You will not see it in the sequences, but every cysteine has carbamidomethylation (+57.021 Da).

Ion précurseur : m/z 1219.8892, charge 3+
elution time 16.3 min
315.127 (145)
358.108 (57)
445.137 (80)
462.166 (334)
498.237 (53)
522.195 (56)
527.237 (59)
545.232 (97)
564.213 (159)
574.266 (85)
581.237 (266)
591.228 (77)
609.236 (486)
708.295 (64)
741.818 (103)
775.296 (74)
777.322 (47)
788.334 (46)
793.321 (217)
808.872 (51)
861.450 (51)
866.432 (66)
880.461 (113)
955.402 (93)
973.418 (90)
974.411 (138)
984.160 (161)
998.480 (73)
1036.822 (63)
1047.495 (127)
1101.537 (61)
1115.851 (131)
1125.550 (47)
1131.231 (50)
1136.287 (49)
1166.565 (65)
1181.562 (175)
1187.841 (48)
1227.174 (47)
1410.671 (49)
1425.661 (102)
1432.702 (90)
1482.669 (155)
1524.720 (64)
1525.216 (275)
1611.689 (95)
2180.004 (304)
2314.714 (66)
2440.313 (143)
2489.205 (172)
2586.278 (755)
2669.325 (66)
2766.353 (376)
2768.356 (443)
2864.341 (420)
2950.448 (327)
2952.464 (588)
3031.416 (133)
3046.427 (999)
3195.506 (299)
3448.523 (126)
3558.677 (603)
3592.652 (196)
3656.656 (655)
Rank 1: NAEM(ox)FPSPT(ph)PPLVSPTAVIEEENDDSVREFSR isolated at M+1 0.80
Neutral mass: 3656.646 Da (M+1 peak)
Interpreted peaks:
880.461  y7+
1482.669  y12+
741.818  y12++
1611.689  y13+
998.480  y17++
2180.004  y19+
2489.205  y22+
2586.278  y23+
2864.341  y25+
1524.720  y27++
3195.506  y28+
315.127  b3+
462.166  b4+
609.236  b5+
793.321  b7+
2669.325  y24-H3PO4+
2766.353  y25-H3PO4+
2950.448  y27-H3PO4+
3031.416  y27-NH3+
445.137  b4-NH3+
591.228  b5-H2O+
775.296  b7-H2O+
973.418  b9-H3PO4+
581.237  a5+
3656.656  precursor+
1525.216  y27++ M+1

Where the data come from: Taxon: Saccharomyces cerevisiae. The digesting enzyme was trypsin.